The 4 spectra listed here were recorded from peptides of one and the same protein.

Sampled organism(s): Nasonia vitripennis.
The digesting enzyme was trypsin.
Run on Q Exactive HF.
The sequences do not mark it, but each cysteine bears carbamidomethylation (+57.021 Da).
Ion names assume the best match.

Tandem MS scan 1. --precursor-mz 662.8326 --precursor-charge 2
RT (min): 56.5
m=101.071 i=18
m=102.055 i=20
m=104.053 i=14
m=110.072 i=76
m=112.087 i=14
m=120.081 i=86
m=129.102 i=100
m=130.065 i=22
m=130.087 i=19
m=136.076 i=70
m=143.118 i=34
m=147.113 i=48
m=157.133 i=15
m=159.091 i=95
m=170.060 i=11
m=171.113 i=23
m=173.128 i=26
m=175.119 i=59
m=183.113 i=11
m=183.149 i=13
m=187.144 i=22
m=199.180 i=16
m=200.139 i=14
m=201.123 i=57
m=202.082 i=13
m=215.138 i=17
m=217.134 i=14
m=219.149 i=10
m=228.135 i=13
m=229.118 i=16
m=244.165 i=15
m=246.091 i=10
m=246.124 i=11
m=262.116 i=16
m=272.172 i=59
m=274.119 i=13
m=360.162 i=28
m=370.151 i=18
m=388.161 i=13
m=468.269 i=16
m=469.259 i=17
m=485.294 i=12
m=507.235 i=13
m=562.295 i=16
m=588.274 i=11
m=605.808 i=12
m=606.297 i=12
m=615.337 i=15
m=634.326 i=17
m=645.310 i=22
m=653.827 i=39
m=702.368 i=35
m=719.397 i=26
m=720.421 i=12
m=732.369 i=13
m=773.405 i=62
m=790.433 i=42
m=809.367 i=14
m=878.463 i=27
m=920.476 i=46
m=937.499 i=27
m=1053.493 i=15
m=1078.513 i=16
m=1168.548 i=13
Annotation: 112.087: imm R-NH3, 120.081: imm F, 159.091: imm W, 175.119: y1, 202.082: b3, 246.124: internal SW-CO, 272.172: y2, 274.119: internal SW, 370.151: b4-H2O, 388.161: b4, 468.269: y4-NH3, 469.259: y8++, 485.294: y4, 562.295: y9++, 605.808: y10++, 615.337: y5-NH3, 634.326: y11++, 653.827: parent-H2O++, 702.368: y6-NH3, 719.397: y6, 773.405: y7-NH3, 790.433: y7, 920.476: y8-NH3, 937.499: y8, 1053.493: b10
Best hit: GGSWFASFGRPR
Conf.: 0.99
Lower-ranked matches: -

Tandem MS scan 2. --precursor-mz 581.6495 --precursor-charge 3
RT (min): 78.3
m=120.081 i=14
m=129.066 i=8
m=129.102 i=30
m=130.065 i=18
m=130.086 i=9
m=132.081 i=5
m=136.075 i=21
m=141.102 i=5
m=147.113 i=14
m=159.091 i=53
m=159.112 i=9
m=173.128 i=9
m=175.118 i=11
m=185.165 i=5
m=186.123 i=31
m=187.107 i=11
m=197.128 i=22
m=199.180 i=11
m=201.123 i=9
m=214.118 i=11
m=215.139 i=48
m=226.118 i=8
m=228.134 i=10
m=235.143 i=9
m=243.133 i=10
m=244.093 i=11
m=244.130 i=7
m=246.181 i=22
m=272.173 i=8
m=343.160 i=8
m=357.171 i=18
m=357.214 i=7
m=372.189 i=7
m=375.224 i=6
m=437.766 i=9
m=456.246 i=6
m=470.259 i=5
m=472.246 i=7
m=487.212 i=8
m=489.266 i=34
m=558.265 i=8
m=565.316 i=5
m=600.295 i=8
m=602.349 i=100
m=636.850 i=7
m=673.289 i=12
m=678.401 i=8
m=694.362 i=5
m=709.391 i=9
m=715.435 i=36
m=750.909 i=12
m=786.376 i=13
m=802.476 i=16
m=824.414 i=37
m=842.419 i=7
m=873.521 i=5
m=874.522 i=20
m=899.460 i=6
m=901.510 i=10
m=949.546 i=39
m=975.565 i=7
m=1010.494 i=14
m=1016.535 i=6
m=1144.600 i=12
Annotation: 129.066: internal GA, 129.102: y1-H2O, 130.086: y1-NH3, 147.113: y1, 159.091: imm W, 186.123: internal KG, 215.139: a2, 228.134: internal IN, 243.133: b2, 244.093: internal NE, 244.130: internal DK, 246.181: y2, 343.160: internal NEV, 357.214: y3-H2O, 372.189: internal DKGA, 375.224: y3, 456.246: internal INEV, 470.259: internal IINE, 472.246: y4-NH3, 489.266: y4, 602.349: y5, 636.850: y11++, 694.362: y12++, 709.391: b7-H2O, 715.435: y6, 750.909: y13++, 824.414: b8-H2O, 842.419: b8, 901.510: y7, 1010.494: b9-H2O, 1016.535: y8, 1144.600: y10
Best hit: EILDKGADWIINEVK
Conf.: 0.99
Lower-ranked matches: -

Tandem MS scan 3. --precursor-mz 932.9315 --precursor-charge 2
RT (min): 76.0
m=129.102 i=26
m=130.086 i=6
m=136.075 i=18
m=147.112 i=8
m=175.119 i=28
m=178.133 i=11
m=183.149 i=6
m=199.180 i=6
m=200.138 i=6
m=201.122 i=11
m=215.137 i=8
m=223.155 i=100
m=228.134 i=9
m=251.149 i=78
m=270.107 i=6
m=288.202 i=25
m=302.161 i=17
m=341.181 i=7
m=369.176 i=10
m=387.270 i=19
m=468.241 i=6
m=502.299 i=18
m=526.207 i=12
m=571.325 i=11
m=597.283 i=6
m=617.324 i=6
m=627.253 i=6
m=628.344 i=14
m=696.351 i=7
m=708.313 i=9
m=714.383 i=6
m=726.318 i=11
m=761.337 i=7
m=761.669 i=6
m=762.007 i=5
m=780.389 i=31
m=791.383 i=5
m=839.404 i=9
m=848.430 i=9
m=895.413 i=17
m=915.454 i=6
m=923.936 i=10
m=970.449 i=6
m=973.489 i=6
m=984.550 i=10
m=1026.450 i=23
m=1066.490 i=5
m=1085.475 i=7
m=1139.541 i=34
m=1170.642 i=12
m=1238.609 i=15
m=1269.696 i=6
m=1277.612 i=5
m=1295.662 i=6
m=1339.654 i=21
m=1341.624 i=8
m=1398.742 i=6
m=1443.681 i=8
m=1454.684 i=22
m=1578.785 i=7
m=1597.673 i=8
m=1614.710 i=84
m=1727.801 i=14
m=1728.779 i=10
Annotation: 136.075: imm Y, 175.119: y1, 201.122: internal TV, 223.155: a2, 251.149: b2, 387.270: y3, 502.299: y4, 526.207: b4, 617.324: y5, 627.253: b5, 708.313: b6-H2O, 726.318: b6, 780.389: y6, 839.404: b7, 895.413: y7, 923.936: parent-H2O++, 970.449: b8, 1026.450: y8, 1085.475: b9, 1139.541: y9, 1238.609: y10, 1339.654: y11, 1454.684: y12, 1597.673: y13-NH3, 1614.710: y13, 1727.801: y14
Best hit: HICDTVLMDYDDLVR
Conf.: 0.99
Lower-ranked matches: -

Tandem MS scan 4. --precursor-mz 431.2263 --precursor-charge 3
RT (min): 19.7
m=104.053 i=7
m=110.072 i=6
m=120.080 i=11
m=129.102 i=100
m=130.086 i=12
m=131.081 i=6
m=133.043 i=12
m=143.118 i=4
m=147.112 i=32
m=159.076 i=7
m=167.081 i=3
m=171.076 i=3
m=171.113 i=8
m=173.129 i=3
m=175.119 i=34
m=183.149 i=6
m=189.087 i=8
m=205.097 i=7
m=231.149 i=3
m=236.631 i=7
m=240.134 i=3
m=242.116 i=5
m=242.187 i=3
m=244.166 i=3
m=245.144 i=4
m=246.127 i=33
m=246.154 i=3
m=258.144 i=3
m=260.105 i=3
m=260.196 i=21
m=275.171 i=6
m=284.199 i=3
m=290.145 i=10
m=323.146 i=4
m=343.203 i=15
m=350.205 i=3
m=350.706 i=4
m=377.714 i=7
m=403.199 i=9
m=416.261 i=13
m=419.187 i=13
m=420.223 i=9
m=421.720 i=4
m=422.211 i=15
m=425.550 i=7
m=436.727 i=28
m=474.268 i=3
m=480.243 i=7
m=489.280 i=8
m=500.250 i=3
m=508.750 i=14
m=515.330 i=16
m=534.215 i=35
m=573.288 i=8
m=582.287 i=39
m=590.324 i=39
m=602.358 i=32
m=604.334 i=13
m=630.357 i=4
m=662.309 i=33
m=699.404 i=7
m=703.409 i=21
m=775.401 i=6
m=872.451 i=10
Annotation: 120.080: imm F, 175.119: y1, 290.145: y2, 323.146: y5-NH3++, 403.199: b4-NH3, 419.187: y3, 420.223: b4, 425.550: parent-NH3+++, 436.727: y7++, 480.243: y8++, 500.250: b5-NH3, 508.750: y9++, 534.215: y4, 573.288: y10-H2O++, 582.287: y10++, 630.357: b6, 662.309: y5, 775.401: y6, 872.451: y7
Best hit: KFGSPLKDEDR
Conf.: 0.99
Lower-ranked matches: -

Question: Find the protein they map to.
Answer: NADH dehydrogenase [ubiquinone] flavoprotein 1, mitochondrial (100122492, A0A7M6UM57).

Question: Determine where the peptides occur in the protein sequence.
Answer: KFGSPLKDEDR (40-50), EILDKGADWIINEVK (77-91), GGSWFASFGRPR (268-279), HICDTVLMDYDDLVR (340-354).

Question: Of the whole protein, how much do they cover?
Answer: Residue count: 53 covered of 472 total (11%).